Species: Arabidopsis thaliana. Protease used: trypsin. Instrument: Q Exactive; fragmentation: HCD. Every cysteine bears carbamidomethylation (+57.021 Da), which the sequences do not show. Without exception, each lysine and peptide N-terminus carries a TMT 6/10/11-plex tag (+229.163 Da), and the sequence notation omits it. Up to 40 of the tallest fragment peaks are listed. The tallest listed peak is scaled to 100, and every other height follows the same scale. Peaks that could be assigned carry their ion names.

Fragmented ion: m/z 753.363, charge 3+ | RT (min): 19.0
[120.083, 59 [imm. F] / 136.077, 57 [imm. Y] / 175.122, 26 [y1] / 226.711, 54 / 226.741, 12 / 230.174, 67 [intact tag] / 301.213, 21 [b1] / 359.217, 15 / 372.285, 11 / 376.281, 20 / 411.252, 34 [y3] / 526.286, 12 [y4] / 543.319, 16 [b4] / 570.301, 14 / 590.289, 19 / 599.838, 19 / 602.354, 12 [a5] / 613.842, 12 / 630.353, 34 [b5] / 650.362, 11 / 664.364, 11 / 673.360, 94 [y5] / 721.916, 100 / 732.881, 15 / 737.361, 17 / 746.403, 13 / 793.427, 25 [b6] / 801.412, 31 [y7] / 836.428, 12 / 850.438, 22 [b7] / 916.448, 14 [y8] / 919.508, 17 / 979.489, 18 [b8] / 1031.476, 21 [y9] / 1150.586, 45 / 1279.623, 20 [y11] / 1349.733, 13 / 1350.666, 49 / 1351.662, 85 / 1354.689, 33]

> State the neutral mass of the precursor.
Computed: 2257.067 Da. Method: (m/z − 1.00728) × 3.

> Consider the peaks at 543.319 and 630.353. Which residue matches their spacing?
Taking the difference yields 87.034, in agreement with serine (S), residue mass 87.032.

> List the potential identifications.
{"AQGGSYGETFDDGAFDHVR": "99%"}

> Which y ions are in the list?
y1, y3, y4, y5, y7, y8, y9 and y11.

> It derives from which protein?
Jacalin-related lectin 5 (JAL5, Q9ZU23), residues 589 to 607 (not unique: other genes encoding it, 3).

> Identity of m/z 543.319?
m/z 543.319 is due to b4, that is, the first 4 residues (AQGG), charge 1+.

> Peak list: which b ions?
b1, b4, b5, b6, b7 and b8.